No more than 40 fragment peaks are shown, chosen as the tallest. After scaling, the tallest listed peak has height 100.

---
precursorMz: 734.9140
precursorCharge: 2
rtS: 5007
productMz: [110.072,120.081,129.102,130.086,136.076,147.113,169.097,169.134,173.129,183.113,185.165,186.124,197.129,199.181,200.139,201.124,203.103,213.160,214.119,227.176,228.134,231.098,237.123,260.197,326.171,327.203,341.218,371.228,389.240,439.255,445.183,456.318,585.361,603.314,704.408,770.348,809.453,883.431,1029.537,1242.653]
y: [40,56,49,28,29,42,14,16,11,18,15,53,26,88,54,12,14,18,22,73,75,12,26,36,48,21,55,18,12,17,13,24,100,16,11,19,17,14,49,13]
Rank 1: ILNVGYSHPVEIK, probability 0.99
PTMs: none; Elemental formula: C68H109N17O19; Mass error: +3.3 ppm; Matched intensity: 79%; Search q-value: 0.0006; From protein: Large ribosomal subunit protein uL6 (rplF, Q99S36); Position in protein: 104-116; Organism: Staphylococcus aureus; Observed mass: 1467.813 Da; Peptide ends: one end was not made by the enzyme
Identified fragments: {"immonium H": 110.072, "y1-H2O": 129.102, "y1-NH3": 130.086, "immonium Y": 136.076, "y1": 147.113, "internal PV-CO": 169.134, "internal NV-CO": 186.124, "internal PV": 197.129, "a2": 199.181, "internal LN-CO": 200.139, "internal NV": 214.119, "b2": 227.176, "internal LN": 228.134, "y2": 260.197, "internal PVE": 326.171, "internal LNV": 327.203, "b3": 341.218, "y3-H2O": 371.228, "y3": 389.240, "internal PVEI": 439.255, "internal GYSH": 445.183, "y5": 585.361, "y6-H2O": 704.408, "y7": 809.453, "y9": 1029.537, "y11": 1242.653}

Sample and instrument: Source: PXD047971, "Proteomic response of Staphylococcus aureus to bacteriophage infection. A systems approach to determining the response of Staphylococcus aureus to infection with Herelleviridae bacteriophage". The biological source of the sample is Staphylococcus aureus. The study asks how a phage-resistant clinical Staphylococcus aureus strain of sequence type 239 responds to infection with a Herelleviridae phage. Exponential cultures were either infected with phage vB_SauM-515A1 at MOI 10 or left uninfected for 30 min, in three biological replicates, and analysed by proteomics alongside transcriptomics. The sample: strain: SA191REV (sequence type 239); material: cells; medium: LB. The digestion used trypsin. Analysis was carried out on Q Exactive HF.